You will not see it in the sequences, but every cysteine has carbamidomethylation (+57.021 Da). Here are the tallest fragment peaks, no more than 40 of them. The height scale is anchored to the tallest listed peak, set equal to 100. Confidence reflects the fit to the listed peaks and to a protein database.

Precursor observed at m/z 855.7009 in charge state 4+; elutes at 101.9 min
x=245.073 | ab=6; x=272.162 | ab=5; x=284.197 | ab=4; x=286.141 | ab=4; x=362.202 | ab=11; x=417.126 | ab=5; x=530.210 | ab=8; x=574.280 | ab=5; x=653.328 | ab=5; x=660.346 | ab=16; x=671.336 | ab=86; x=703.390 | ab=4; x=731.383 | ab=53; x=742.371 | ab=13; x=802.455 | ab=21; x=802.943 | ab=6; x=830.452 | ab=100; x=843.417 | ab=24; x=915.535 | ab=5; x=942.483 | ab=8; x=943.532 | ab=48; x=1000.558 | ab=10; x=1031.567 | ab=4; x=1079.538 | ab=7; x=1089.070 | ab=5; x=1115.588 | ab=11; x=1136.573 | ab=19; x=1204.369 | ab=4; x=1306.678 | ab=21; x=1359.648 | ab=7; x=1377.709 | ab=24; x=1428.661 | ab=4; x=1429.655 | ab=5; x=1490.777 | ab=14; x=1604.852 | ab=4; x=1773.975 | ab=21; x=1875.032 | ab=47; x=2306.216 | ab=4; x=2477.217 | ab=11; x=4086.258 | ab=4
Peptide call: DRQFLAVIGDEDSVTGLLLAGIGHVTAPPDSQK (firm)
Modifications: none; Calculated monoisotopic mass: 3418.7732 Da; Mass error: +0.4 ppm; Intensity explained: 93%; Bonds covered: 21 of 32; Neutral mass: 3418.774 Da; Order not shown by the fragments: D1-L5, E11-D12, S13-V14, G16-L17, G21-I22, P29-D30, S31-K33
What each peak is: 362.202 y3, 574.280 y5, 671.336 y6, 742.371 y7, 843.417 y8, 942.483 y9, 1079.538 y10, 1136.573 y11, 1306.678 y13, 1377.709 y14, 1490.777 y15, 802.455 y16++, 1773.975 y18, 1875.032 y19, 2477.217 y25, 660.346 b5, 731.383 b6, 830.452 b7, 943.532 b8, 1000.558 b9, 1115.588 b10, 1359.648 b12, 653.328 y6-H2O, 1428.661 b13-H2O, 1429.655 b13-NH3, 703.390 a6, 915.535 a8, 272.162 int TGL, 284.197 int LAV, 286.141 int IGD, 417.126 int GDED

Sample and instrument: Source species: Sordaria macrospora. Conditions of this sample: strain: R19027 (wild type); genotype: wild type; genome: PRJNA391581; material: mycelium; time: 7 days; medium: BMM liquid medium; method: trypsin digestion, pH 8. Protease: trypsin.